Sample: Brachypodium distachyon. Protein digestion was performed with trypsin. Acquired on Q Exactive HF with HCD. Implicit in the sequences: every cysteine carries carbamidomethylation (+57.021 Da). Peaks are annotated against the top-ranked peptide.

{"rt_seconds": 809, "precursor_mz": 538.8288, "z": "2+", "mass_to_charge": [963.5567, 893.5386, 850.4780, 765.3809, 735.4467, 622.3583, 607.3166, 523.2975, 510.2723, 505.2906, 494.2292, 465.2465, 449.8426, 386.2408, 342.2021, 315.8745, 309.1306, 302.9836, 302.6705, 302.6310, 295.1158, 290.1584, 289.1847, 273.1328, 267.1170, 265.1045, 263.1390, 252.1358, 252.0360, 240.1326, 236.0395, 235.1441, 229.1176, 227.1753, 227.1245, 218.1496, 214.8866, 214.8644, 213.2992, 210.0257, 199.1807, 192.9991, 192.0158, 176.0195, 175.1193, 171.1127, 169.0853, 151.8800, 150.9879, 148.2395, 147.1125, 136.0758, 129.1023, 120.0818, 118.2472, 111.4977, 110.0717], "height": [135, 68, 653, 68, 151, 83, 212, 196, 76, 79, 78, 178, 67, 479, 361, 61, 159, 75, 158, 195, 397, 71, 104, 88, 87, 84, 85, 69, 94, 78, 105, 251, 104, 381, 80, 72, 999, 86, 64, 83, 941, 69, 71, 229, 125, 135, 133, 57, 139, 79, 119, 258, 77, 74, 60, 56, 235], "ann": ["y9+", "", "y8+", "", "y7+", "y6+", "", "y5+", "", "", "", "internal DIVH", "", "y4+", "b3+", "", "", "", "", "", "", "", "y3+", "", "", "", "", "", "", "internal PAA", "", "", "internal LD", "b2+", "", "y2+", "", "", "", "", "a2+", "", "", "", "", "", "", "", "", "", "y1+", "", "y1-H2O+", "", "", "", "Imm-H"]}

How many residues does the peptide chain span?
10 residues long.

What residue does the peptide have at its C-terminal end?
K = lysine.

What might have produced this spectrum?
ILDIVHPAAK
Certainty: very strong